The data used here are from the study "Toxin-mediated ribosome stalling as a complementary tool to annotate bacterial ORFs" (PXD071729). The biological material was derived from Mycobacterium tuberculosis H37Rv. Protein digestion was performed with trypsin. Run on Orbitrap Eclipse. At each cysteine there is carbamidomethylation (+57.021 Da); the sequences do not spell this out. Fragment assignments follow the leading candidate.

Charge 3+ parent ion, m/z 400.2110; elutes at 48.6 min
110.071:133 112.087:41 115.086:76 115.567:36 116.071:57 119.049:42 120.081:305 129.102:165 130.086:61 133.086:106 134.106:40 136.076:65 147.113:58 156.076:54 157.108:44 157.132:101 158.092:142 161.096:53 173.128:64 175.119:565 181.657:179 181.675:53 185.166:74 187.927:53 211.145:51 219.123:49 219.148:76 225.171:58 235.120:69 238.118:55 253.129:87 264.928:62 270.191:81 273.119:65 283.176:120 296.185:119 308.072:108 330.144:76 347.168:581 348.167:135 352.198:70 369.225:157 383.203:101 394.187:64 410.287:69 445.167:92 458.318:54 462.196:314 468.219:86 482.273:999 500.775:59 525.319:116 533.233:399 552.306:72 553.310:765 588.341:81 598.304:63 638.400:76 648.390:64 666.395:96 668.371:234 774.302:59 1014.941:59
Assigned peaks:
b4 482.27
b5 553.31
y3 347.17
y1 175.12
y5 533.23
y4 462.20
y1-NH3 158.09
a5 525.32
b6 666.40
y4-NH3 445.17
b2 270.19
a6 638.40
y3-NH3 330.14
y2-NH3 273.12
b6-H2O 648.39
int(LP) 211.15
y1-H2O 157.11
imm R-NH3 112.09
Peptide call: RLPDALADGDR
Estimated confidence: 0.99
Calculated mass: 1197.6102 Da
Error: +0.8 ppm
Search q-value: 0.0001